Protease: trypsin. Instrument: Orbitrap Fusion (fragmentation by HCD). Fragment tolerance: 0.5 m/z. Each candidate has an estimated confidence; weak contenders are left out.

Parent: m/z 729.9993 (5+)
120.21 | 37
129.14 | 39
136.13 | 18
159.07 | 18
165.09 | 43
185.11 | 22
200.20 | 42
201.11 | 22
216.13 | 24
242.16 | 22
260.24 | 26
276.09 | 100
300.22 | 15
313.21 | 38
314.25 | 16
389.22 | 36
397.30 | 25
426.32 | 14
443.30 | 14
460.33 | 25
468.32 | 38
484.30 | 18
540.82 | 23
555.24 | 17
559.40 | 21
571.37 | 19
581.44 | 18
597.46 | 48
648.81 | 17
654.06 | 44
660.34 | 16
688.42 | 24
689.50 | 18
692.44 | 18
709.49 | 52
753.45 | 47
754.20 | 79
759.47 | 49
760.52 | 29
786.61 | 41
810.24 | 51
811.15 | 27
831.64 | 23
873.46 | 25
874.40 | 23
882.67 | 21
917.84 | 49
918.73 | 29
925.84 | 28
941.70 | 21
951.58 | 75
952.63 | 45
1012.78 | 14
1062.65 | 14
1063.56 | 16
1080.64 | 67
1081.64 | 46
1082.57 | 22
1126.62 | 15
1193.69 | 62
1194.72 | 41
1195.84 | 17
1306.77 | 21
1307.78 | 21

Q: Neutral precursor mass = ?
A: 3644.960 Da, which is the difference m/z − 1.00728 multiplied by 5.

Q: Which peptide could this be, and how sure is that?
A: FQLAVEALEQEKQGLQSQIAQILEGGQQLAHLK
Chance of being right: 99%
Runners-up: nothing close

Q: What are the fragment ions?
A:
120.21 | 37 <F immonium>
129.14 | 39 <y1-H2O>
136.13 | 18 <unassigned>
159.07 | 18 <unassigned>
165.09 | 43 <unassigned>
185.11 | 22 <unassigned>
200.20 | 42 <unassigned>
201.11 | 22 <unassigned>
216.13 | 24 <unassigned>
242.16 | 22 <y2-H2O>
260.24 | 26 <y2>
276.09 | 100 <b2>
300.22 | 15 <unassigned>
313.21 | 38 <unassigned>
314.25 | 16 <unassigned>
389.22 | 36 <b3>
397.30 | 25 <y3>
426.32 | 14 <unassigned>
443.30 | 14 <b4-NH3>
460.33 | 25 <b4>
468.32 | 38 <y4>
484.30 | 18 <unassigned>
540.82 | 23 <y10(2+)>
555.24 | 17 <unassigned>
559.40 | 21 <b5>
571.37 | 19 <unassigned>
581.44 | 18 <y5>
597.46 | 48 <y11(2+)>
648.81 | 17 <unassigned>
654.06 | 44 <unassigned>
660.34 | 16 <unassigned>
688.42 | 24 <b6>
689.50 | 18 <unassigned>
692.44 | 18 <y6-NH3 or y19(3+)>
709.49 | 52 <y6>
753.45 | 47 <unassigned>
754.20 | 79 <y21(3+)>
759.47 | 49 <b7>
760.52 | 29 <b7 isotope>
786.61 | 41 <b14(2+)>
810.24 | 51 <y15(2+)>
811.15 | 27 <unassigned>
831.64 | 23 <unassigned>
873.46 | 25 <unassigned>
874.40 | 23 <unassigned>
882.67 | 21 <y24(3+)>
917.84 | 49 <y17(2+)>
918.73 | 29 <unassigned>
925.84 | 28 <y25(3+)>
941.70 | 21 <b17-H2O(2+)>
951.58 | 75 <y9>
952.63 | 45 <y9 isotope>
1012.78 | 14 <unassigned>
1062.65 | 14 <unassigned>
1063.56 | 16 <y10-NH3>
1080.64 | 67 <y10>
1081.64 | 46 <y10 isotope>
1082.57 | 22 <unassigned>
1126.62 | 15 <unassigned>
1193.69 | 62 <y11>
1194.72 | 41 <unassigned>
1195.84 | 17 <unassigned>
1306.77 | 21 <y12>
1307.78 | 21 <y12 isotope>

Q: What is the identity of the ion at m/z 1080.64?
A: m/z: 1080.64 | Ion: y10 | Description: the last 10 residues (EGGQQLAHLK), charge 1+

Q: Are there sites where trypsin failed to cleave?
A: Number missed: 1, directly after K12.